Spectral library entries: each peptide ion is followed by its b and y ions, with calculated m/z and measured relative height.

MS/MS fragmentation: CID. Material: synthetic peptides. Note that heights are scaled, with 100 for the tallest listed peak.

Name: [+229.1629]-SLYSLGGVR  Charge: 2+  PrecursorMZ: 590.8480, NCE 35
175.12 18 y1
274.19 2 y2
317.20 50 b1
331.21 5 y3
388.23 24 y4
430.29 44 b2
432.75 2 y8++
501.31 14 y5
593.35 9 b3
680.38 59 b4
751.41 66 y7
793.47 49 b5
850.49 45 b6
864.49 59 y8
907.51 100 b7
1006.58 65 b8

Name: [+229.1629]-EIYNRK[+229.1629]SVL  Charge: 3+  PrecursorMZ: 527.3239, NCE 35
359.21 38 b1
416.28 23 y5++
453.26 31 b5++
472.30 62 b2
473.31 15 y6++
554.84 23 y7++
611.38 100 y8++
635.36 38 b3
675.46 69 y4
749.40 8 b4

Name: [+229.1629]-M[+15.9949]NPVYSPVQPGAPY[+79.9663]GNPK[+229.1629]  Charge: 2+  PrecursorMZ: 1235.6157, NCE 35
376.28 3 y1
377.21 2 b1
473.33 31 y2
491.25 8 b2
587.37 3 y3
588.30 3 b3
644.39 6 y4
687.37 16 b4
810.90 1 y13++
850.43 35 b5
887.42 8 y5
892.43 1 y14++
937.47 44 b6
941.97 3 y15++
984.48 68 y6
990.50 2 y16++
1034.52 1 b7
1047.52 2 y17++
1055.51 13 y7
1112.53 40 y8
1133.59 32 b8
1209.59 100 y9
1261.64 77 b9
1337.65 2 y10
1358.70 1 b10
1415.72 5 b11
1436.71 15 y11
1486.76 31 b12
1533.77 33 y12
1620.80 15 y13
1783.86 8 y14
1826.84 3 b14
1882.93 3 y15
1883.86 1 b15
1979.98 8 y16
1997.90 8 b16

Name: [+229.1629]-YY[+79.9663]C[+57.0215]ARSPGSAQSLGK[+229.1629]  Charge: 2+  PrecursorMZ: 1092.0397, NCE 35
376.28 11 y1
393.23 5 b1
433.30 22 y2
460.27 1 y7++
546.38 13 y3
604.26 1 b7++
632.77 2 b8++
633.41 24 y4
636.26 5 b2
676.29 1 b9++
761.47 10 y5
774.41 2 y13++
775.84 3 b11++
796.29 6 b3
819.35 1 b12++
832.51 17 y6
867.33 16 b4
875.89 3 b13++
895.93 5 y14++
904.41 5 b14++
919.54 15 y7
976.56 12 y8
1023.43 37 b5
1073.62 100 y9
1110.46 9 b6
1160.65 37 y10
1207.52 7 b7
1264.54 9 b8
1316.75 8 y11
1351.57 3 b9
1387.79 5 y12
1422.61 5 b10
1547.82 6 y13
1550.67 17 b11
1637.70 2 b12
1750.78 7 b13
1790.85 5 y14
1807.80 5 b14

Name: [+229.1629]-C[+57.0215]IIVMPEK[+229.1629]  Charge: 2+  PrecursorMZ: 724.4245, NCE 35
376.28 32 y1
390.20 35 b1
473.29 2 y6++
503.28 41 b2
505.32 5 y2
602.37 100 y3
616.37 64 b3
733.41 50 y4
832.48 52 y5
846.48 72 b5
945.56 47 y6
1058.65 28 y7
1072.57 16 b7

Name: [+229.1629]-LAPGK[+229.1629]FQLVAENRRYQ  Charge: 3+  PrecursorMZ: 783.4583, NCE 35
310.14 1 y2
343.25 23 b1
368.70 12 y5++
414.29 25 b2
463.32 6 b5++
466.24 4 y3
511.34 2 b3
518.27 1 y8++
536.85 6 b6++
568.37 1 b4
574.81 4 y9++
600.88 23 b7++
622.34 4 y4
638.84 3 y10++
657.42 23 b8++
706.96 21 b9++
712.38 6 y11++
736.38 15 y5
742.47 21 b10++
806.99 30 b11++
864.02 10 b12++
865.43 4 y6
891.00 1 y12++
919.52 13 y13++
925.62 4 b5
936.46 3 y7
942.07 12 b13++
968.04 100 y14++
1003.56 82 y15++
1020.12 6 b14++
1035.53 2 y8
1072.69 3 b6
1101.65 4 b15++
1148.62 1 y9
1200.75 2 b7
1313.83 1 b8
1612.98 5 b11

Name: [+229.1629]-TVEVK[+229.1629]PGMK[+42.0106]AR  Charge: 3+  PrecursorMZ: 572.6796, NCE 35
175.12 9 y1
246.16 2 y2
331.22 13 b1
351.19 3 y6++
416.26 5 y3
430.29 9 b2
508.33 100 b5++
529.82 22 y7++
547.30 8 y4
556.86 17 b6++
559.33 39 b3
579.35 27 y8++
585.37 6 b7++
604.32 4 y5
643.88 22 y9++
650.89 17 b8++
658.40 15 b4
693.41 44 y10++
701.38 72 y6
735.94 48 b9++
771.46 72 b10++
1015.66 3 b5
1058.63 3 y7
1157.70 2 y8
1385.81 1 y10

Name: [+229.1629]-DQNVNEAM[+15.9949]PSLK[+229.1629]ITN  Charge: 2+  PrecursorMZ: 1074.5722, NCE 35
345.20 12 b1
587.30 25 b3
686.37 25 b4
704.45 12 y4
800.41 25 b5
901.48 38 b12++
902.48 38 y14++
929.45 62 b6
958.02 75 b13++
1000.49 62 b7
1001.62 100 y7
1008.55 38 b14++
1147.53 62 b8
1148.65 25 y8
1219.69 12 y9
1462.78 12 y11

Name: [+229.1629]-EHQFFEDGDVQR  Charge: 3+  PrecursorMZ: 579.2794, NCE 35
175.12 2 y1
248.64 5 b2++
303.18 4 y2
312.67 88 b3++
359.21 6 b1
386.20 100 b4++
402.25 29 y3
459.74 44 b5++
483.22 6 y8++
496.27 56 b2
517.27 6 y4
524.26 65 b6++
556.75 4 y9++
574.29 22 y5
610.28 5 b8++
620.78 3 y10++
624.33 23 b3
667.80 30 b9++
689.32 46 y6
717.33 4 b10++
771.40 14 b4
781.36 6 b11++
818.36 50 y7
918.47 2 b5
965.43 39 y8
1112.50 11 y9

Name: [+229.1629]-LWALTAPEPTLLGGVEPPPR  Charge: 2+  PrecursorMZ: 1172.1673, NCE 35
343.25 3 b1
466.28 35 y4
529.33 16 b2
600.37 28 b3
713.45 33 b4
751.41 1 y7
808.43 7 y8
814.50 30 b5
815.94 10 y16++
885.54 38 b6
921.52 3 y9
1111.63 11 b8
1232.70 20 y12
1361.74 2 y13
1422.82 3 b11
1458.80 100 y14
1529.83 24 y15
1535.90 4 b12
1630.88 24 y16
1743.96 9 y17
1749.01 3 b15
1815.00 7 y18
1878.06 23 b16

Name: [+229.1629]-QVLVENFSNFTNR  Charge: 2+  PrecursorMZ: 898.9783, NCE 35
289.16 3 y2
358.23 78 b1
390.21 5 y3
457.30 80 b2
537.28 9 y4
564.76 1 y9++
570.38 93 b3
651.32 17 y5
669.45 80 b4
670.83 14 y11++
720.37 3 y12++
738.35 22 y6
798.49 68 b5
885.42 19 y7
912.54 27 b6
999.46 72 y8
1059.60 24 b7
1128.51 93 y9
1146.64 17 b8
1227.58 82 y10
1260.68 18 b9
1340.66 100 y11
1407.75 13 b10
1439.73 71 y12
1508.79 7 b11
1622.84 17 b12

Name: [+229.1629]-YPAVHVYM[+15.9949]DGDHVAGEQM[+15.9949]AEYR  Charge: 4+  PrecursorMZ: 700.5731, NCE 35
338.18 9 y2
393.23 2 b1
399.23 29 b5++
448.76 16 b6++
467.22 2 y3
490.29 1 b2
500.21 2 y8++
530.29 4 b7++
531.89 1 y14+++
535.73 27 y9++
538.26 10 y4
544.26 70 b12+++
561.32 7 b3
577.28 25 b13+++
585.27 5 y10++
600.96 33 b14+++
603.81 5 b8++
619.96 9 b15+++
635.26 3 y16+++
653.80 8 y11++
660.39 31 b4
661.33 29 b9++
662.98 12 b16+++
668.28 11 y17+++
685.30 100 y5
689.84 1 b10++
705.66 4 b17+++
713.97 5 y18+++
739.82 13 y13++
747.35 23 b11++
754.68 9 b18+++
778.36 6 b19+++
797.45 7 b5
803.02 3 y21+++
813.36 9 y6
815.88 29 b12++
821.37 14 b20+++
865.41 5 b13++
870.85 6 y15++
896.52 3 b6
900.93 5 b14++
929.44 2 b15++
942.40 5 y7
952.38 21 y16++
993.96 5 b16++
999.42 19 y8
1001.92 10 y17++
1059.58 1 b7
1070.46 31 y9
1169.53 3 y10